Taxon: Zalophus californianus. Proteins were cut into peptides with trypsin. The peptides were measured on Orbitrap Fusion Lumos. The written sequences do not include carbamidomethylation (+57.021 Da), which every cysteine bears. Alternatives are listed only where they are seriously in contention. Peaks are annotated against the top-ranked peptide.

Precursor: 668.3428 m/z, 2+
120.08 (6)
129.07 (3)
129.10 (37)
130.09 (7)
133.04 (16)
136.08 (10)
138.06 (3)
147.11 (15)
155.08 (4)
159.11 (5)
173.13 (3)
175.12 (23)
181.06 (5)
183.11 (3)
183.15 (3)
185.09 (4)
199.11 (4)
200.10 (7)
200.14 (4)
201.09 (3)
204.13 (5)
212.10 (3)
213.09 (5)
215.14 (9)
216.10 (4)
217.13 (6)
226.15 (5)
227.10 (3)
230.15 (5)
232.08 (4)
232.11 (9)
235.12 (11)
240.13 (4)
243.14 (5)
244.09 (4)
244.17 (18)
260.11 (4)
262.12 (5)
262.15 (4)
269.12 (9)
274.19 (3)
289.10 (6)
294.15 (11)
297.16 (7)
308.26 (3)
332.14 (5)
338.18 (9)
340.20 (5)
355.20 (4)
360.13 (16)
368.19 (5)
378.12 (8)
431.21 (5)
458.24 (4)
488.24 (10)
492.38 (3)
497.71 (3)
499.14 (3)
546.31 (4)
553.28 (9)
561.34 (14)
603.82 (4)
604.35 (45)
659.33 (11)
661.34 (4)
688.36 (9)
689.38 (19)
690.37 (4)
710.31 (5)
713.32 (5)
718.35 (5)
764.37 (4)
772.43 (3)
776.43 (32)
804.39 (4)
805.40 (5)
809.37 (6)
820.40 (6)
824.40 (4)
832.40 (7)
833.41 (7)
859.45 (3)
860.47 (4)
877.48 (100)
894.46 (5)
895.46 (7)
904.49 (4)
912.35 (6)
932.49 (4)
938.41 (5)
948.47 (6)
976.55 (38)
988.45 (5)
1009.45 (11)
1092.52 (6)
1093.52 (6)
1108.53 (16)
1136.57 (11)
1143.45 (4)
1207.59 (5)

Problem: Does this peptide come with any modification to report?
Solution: None.

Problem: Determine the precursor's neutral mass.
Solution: First m/z − 1.00728, then × 2: 1334.671 Da.

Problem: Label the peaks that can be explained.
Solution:
175.12 y1 +R
274.19 y2 +V
561.34 y5 +STV
776.43 y7 +SQ
877.48 y8 +T
976.55 y9 +V
1136.57 y10 +C
129.07 b2 +AG
200.10 b3 +A
360.13 b4 +C
332.14 a4
659.33 p-H2O^2
289.10 int GAC
133.04 C(cam) immonium

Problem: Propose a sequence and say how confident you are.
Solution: AGACVTSQSTVVR
ID confidence: confident, 99%

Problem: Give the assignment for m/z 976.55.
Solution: Ion: y9. m/z: 976.55. Corresponds to the last 9 residues (VTSQSTVVR), charge 1+.